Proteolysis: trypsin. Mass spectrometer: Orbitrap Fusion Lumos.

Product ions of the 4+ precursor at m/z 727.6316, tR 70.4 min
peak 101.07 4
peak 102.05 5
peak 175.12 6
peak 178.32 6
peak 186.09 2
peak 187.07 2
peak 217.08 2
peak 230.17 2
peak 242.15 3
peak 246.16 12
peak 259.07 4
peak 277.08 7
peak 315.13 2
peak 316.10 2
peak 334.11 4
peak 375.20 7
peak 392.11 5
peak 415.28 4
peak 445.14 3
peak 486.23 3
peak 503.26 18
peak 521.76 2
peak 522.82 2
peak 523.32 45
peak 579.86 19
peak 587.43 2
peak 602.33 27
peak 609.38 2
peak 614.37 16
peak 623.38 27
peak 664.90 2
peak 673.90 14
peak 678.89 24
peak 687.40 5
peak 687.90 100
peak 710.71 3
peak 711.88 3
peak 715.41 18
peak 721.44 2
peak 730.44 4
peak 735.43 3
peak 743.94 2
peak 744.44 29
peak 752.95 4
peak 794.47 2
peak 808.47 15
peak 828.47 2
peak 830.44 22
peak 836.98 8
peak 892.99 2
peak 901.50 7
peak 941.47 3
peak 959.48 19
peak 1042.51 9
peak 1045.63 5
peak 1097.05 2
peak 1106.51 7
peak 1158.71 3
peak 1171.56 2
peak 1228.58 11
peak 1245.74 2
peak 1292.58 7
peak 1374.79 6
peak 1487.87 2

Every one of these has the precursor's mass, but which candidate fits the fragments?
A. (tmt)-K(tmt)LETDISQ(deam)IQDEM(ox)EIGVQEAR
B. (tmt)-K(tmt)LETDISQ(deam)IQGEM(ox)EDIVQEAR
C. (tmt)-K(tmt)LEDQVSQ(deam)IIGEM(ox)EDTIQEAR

Option: B; peptide: (tmt)-K(tmt)LETDISQ(deam)IQGEM(ox)EDIVQEAR. Totals of matched b and y ions: 19 for A, 26 for B and 6 for C.

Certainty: confident, 99%
Peak labels:
Imm-Q 101.07
Imm-E 102.05
y1 175.12
int. QG 186.09
int. GE 187.07
int. TD 217.08
intact tag 230.17
int. IQ 242.15
y2 246.16
int. EM(ox)-H2O 259.07
int. EM(ox) 277.08
int. QGE 315.13
int. GEM(ox)-H2O 316.10
int. GEM(ox) 334.11
y3 375.20
int. M(ox)ED 392.11
b3^2 415.28
y4-NH3 486.23
y4 503.26
b5^2 523.32
b6^2 579.86
b1 587.43
y5 602.33
b7-H2O^2 614.37
b7^2 623.38
b8-H2O^2 678.89
b8^2 687.90
y6 715.41
b9-H2O^2 735.43
b9^2 744.44
b10^2 808.47
b11-NH3^2 828.47
y7 830.44
b11^2 836.98
b12-NH3^2 892.99
b12^2 901.50
y8-H2O 941.47
y8 959.48
y9-CH4SO 1042.51
b5 1045.63
b15^2 1097.05
y9 1106.51
b6 1158.71
y10-CH4SO 1171.56
y11-CH4SO 1228.58
b7 1245.74
y11 1292.58
b8 1374.79
b9 1487.87